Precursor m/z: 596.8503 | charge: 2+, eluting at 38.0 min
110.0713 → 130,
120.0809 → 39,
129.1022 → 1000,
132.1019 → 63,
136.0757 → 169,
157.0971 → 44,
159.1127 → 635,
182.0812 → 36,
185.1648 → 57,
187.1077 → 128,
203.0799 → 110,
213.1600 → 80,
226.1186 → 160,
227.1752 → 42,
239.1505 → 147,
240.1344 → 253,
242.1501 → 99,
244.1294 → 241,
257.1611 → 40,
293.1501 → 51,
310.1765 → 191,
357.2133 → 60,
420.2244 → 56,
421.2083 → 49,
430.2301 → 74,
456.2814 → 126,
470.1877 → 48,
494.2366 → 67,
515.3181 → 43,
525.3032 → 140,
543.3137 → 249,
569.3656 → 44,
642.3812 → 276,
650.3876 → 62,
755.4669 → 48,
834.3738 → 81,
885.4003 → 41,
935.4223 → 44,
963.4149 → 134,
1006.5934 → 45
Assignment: SVDKIVIQKY - 99%
Formula: C55H93N13O16
Precursor mass error: -0.2 ppm
Bond coverage: 7 of 9
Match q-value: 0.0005
Observed mass: 1191.686 Da
Annotation: 136.0757 -> imm. Y; 159.1127 -> a2+; 182.0812 -> y1+; 187.1077 -> b2+; 293.1501 -> y2-NH3+; 310.1765 -> y2+; 357.2133 -> int DKI; 420.2244 -> y3-H2O+; 421.2083 -> y3-NH3+; 430.2301 -> b4+; 456.2814 -> int VDKI; 515.3181 -> a5+; 525.3032 -> b5-H2O+; 543.3137 -> b5+; 642.3812 -> b6+; 650.3876 -> y5+; 755.4669 -> b7+; 1006.5934 -> y8+

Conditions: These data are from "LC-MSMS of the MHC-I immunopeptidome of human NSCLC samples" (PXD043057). The sample is from Homo sapiens. The sample: material: lung tumor tissue; clinical group: non-small cell lung carcinoma; extract: MHC class I immunoprecipitation (W6/32), eluted peptides. Enzyme field: none; sample not digested. Spectrometer: orbitrap.